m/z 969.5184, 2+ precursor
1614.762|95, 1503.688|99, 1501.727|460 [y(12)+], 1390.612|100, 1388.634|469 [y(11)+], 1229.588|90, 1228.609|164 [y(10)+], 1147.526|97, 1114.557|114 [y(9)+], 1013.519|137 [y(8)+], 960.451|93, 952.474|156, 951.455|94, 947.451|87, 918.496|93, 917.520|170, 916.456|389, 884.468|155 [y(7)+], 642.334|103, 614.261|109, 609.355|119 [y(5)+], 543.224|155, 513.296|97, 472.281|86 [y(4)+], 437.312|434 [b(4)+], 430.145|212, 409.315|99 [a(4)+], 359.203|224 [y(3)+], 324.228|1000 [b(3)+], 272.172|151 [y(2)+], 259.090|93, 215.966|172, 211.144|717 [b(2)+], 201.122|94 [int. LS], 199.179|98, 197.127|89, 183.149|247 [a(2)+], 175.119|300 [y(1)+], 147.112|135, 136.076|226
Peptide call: (+26.02)-LALIIC(+57.02)NTEFQHLSPR - fairly confident, 85%
Modifications: an acetaldehyde adduct on the N-terminus and carbamidomethylation on C6 | Monoisotopic mass: 1937.0193 Da | Precursor mass error: +1.5 ppm | Backbone bonds with an ion: 13 of 15 | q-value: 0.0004 | Taxon: Mus musculus | Neutral mass: 1937.022 Da | Order taken from the database: L1-A2, F10-Q11

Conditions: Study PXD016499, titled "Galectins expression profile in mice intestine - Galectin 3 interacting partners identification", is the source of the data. Sample origin: Mus musculus. Experimental condition: strain: C57BL/6; material: jejunum enterocytes. Digested with trypsin. MS2 fragmentation method: HCD.